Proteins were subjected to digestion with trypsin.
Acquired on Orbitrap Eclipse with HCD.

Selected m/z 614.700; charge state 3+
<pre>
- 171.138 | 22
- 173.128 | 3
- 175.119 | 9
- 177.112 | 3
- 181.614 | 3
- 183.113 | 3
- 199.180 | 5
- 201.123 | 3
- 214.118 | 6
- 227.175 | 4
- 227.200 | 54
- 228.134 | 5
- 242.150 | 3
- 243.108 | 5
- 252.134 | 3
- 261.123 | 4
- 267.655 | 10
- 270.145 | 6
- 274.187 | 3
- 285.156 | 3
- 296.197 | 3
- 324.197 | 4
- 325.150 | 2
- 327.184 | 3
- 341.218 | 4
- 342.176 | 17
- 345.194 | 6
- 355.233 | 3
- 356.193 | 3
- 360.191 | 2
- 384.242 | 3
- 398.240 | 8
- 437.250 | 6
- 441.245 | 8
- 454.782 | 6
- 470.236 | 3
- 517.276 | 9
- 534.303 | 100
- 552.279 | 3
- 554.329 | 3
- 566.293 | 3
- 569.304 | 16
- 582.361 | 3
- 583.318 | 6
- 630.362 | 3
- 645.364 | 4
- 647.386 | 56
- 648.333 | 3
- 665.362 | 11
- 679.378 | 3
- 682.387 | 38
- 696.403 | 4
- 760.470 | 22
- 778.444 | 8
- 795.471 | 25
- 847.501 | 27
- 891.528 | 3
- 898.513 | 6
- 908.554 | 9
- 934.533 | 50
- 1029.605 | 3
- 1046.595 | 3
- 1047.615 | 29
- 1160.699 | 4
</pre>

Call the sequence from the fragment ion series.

The precursor m/z of 614.700 at charge 3+ translates to a neutral mass of 1841.078 Da.

y series, reading in from the C-terminus, initial value water plus a proton (19.018):
y1 175.119: +156.101 = R
y2 274.187: +99.068 = V
y3 437.250: +163.063 = Y
y4 534.303: +97.053 = P
y5 647.386: +113.083 = L/I
y6 760.470: +113.084 = L/I
y7 847.501: +87.031 = S
y8 934.533: +87.032 = S
y9 1047.615: +113.082 = L/I
y10 1160.699: +113.084 = L/I
MH+ - last y ion: 681.39 = a stretch that the mass alone does not identify

The b series is read from the N-terminus and starts from a proton (1.007):
b2 214.118: +213.111 = a gap consistent with G + R, or N + V
b3 342.176: +128.058 = Q
b4 441.245: +99.069 = V
b5 569.304: +128.059 = Q
b6 682.387: +113.083 = L/I
b7 795.471: +113.084 = L/I
b8 908.554: +113.083 = L/I

These steps get as far as [213.111]QVQLLLSSLLPYVR, leaving the gaps open. Read L as L or I.

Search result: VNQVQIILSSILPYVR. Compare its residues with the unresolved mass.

VN accounts for the 213.111 gap (calc. 213.111).
Peptide mass: 1841.077 Da (calculated).

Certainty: 0.99
Fragment matches: 173.128 [int. LS-CO], 175.119 [y(1)], 183.113 [int. LS-H2O], 199.180 [int. II-CO], 201.123 [int. LS], 214.118 [b(2)], 227.175 [int. II], 228.134 [int. QV], 242.150 [int. QI], 243.108 [int. NQ], 261.123 [int. PY], 267.655 [y(4)^2+], 274.187 [y(2)], 324.197 [y(5)^2+], 325.150 [b(3)-NH3], 341.218 [int. VQI], 342.176 [b(3)], 355.233 [int. QII], 356.193 [int. QVQ], 360.191 [int. PYV], 437.250 [y(3)], 441.245 [b(4)], 470.236 [int. NQVQ], 517.276 [y(4)-NH3], 534.303 [y(4)], 552.279 [b(5)-NH3], 569.304 [b(5)], 630.362 [y(5)-NH3], 647.386 [y(5)], 665.362 [b(6)-NH3], 682.387 [b(6)], 760.470 [y(6)], 778.444 [b(7)-NH3], 795.471 [b(7)], 847.501 [y(7)], 891.528 [b(8)-NH3], 908.554 [b(8)], 934.533 [y(8)], 1029.605 [y(9)-H2O], 1047.615 [y(9)], 1160.699 [y(10)]